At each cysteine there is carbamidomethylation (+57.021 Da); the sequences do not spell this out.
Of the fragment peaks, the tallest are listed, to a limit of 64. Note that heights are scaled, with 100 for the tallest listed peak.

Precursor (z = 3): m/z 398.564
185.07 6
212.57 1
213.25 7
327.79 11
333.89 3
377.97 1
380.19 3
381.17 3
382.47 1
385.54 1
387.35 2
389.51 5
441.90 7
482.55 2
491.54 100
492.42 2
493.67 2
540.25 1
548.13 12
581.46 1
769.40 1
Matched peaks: 185.07 a2; 213.25 b2; 389.51 y3; 441.90 y8++; 482.55 y9-H2O++; 491.54 y9++; 548.13 y10++
What it could be:
1. VP[Oxidation]VP[Oxidation]APVP[Oxidation]EIK (confidence 0.45)
2. VP[Oxidation]VP[Oxidation]AP[Oxidation]VPEIK (confidence 0.45)
3. VP[Oxidation]VPAP[Oxidation]VP[Oxidation]EIK (confidence 0.05)
Protein: Titin (TTN, Q8WZ42) | Residues: 11108-11118

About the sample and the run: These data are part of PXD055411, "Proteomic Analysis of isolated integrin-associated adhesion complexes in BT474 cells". In terms of species, the sample is from Homo sapiens. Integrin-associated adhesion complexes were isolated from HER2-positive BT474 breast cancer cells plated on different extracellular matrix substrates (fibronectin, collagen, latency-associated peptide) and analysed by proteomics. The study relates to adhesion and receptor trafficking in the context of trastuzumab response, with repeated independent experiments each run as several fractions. The sample: strain: BT474; material: isolated integrin-associated adhesion complexes. The data come from LTQ FT. Fragment m/z values are accurate only to about 0.5.